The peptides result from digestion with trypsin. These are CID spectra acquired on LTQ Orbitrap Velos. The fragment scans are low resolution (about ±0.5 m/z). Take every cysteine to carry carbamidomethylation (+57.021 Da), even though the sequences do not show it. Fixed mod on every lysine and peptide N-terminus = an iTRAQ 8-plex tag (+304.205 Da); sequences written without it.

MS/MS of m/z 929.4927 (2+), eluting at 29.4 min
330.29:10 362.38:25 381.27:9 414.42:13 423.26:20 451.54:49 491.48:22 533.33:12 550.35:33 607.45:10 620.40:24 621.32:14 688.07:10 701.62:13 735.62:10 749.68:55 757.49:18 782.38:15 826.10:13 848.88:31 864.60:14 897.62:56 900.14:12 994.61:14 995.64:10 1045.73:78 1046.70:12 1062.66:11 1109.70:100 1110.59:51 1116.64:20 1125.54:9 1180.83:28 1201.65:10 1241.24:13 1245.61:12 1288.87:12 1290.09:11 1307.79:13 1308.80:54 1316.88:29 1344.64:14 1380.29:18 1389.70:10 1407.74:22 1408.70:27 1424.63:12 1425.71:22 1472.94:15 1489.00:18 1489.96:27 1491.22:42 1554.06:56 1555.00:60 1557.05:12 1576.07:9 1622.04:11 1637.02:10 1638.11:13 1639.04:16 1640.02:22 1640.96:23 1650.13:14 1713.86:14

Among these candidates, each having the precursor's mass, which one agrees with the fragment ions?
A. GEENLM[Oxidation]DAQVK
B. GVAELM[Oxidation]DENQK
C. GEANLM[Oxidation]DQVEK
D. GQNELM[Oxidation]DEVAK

Choose A, GEENLM[Oxidation]DAQVK.

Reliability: 99%
Marked peaks: y1 at 451.54, y4 at 749.68, y5 at 864.60, b1 at 362.38, b2 at 491.48, b3 at 620.40, b6 at 994.61, b7 at 1109.70, b8 at 1180.83, b9 at 1308.80, b10 at 1407.74, b6 isotope at 995.64, b7 isotope at 1110.59